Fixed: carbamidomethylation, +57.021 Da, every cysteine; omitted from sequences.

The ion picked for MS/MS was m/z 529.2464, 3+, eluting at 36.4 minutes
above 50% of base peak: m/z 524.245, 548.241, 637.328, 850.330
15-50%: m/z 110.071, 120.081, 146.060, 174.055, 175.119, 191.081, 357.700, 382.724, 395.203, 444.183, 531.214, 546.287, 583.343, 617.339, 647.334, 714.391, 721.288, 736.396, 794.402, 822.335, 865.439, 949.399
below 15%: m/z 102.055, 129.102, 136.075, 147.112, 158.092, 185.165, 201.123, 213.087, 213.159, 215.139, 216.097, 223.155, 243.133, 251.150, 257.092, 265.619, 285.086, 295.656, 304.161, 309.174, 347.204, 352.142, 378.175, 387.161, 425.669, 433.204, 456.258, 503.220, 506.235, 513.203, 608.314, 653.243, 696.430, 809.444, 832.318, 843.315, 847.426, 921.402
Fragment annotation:
102.06	imm(E)
136.08	imm(Y)
158.09	y(1)-NH3
175.12	y(1)
185.17	int(VI-CO)
213.16	int(VI)
215.14	int(IE-CO)
243.13	int(IE)
352.14	b(6)-H2O^2
378.18	y(3)-NH3
387.16	b(3)
395.20	y(3)
425.67	b(7)^2
444.18	b(4)
503.22	a(5)
506.24	y(4)-H2O
513.20	b(5)-H2O
524.25	y(4)
531.21	b(5)
637.33	y(5)
721.29	b(6)
736.40	y(6)
822.34	a(7)
832.32	b(7)-H2O
847.43	y(7)-H2O
850.33	b(7)
865.44	y(7)
921.40	a(8)
949.40	b(8)
Ranked matches:
#1 RDDGSW(+3.99)EVIEGYR (prob. 90%)
Modifications: oxidation to kynurenine on W6 | Molecular formula: C67H100N20O25 | Mass error: +0.3 ppm | Share of listed intensity explained: 56% | Neutral mass: 1584.717 Da | Order not fixed by the main ion series: R1-D3, G11-Y12

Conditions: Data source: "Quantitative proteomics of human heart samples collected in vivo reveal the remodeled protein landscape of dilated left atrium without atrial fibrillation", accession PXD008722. Material from Homo sapiens was analysed. Sample details: material: right atrium biopsy; clinical group: mitral valve regurgitation; fraction: 11. enzyme=trypsin. How were the spectra acquired? On Q Exactive, using HCD.